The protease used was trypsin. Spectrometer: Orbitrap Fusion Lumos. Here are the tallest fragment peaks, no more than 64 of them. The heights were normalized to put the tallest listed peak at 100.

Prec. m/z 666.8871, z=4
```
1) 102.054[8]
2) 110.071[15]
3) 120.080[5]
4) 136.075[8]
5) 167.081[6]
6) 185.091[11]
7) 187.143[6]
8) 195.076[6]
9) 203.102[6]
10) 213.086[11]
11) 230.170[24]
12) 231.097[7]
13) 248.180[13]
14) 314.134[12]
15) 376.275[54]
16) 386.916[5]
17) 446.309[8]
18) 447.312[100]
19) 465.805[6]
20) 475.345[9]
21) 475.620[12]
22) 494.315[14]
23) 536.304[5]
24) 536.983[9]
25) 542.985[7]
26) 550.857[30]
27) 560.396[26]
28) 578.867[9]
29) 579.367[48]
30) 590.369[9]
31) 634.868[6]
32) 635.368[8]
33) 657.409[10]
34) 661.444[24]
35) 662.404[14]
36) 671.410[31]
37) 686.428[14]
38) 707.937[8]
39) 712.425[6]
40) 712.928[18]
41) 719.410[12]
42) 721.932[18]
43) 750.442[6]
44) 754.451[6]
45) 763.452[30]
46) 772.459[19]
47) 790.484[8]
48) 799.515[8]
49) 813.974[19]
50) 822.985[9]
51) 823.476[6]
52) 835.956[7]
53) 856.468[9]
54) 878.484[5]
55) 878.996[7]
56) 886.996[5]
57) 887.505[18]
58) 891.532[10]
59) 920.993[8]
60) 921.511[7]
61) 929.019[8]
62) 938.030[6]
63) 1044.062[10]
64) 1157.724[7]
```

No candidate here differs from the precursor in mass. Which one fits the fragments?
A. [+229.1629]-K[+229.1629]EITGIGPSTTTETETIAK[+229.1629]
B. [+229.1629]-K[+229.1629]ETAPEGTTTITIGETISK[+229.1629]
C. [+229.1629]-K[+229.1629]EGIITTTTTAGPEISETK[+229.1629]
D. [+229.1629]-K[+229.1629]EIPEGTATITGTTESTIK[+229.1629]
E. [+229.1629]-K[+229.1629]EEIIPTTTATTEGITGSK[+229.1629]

[+229.1629]-K[+229.1629]EITGIGPSTTTETETIAK[+229.1629], labeled A. How many b and y ions does each candidate match? 17 for A, 1 for B, 2 for C, 1 for D and 1 for E.

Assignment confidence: very high
Identified fragments: 376.275 y1 | 447.312 y2 | 560.396 y3 | 661.444 y4 | 790.484 y5 | 891.532 y6 | 465.805 b4^2 | 494.315 b5^2 | 550.857 b6^2 | 1157.724 b7 | 579.367 b7^2 | 671.410 b9^2 | 721.932 b10^2 | 772.459 b11^2 | 822.985 b12^2 | 887.505 b13^2 | 938.030 b14^2 | 662.404 b9-18^2 | 712.928 b10-18^2 | 763.452 b11-18^2 | 813.974 b12-18^2 | 878.996 b13-17^2 | 929.019 b14-18^2 | 1044.062 b16-18^2 | 167.081 int. PS-18 | 185.091 int. PS | 203.102 int. TT | 213.086 int. TE-18 | 231.097 int. TE | 102.054 immonium E | 230.170 intact tag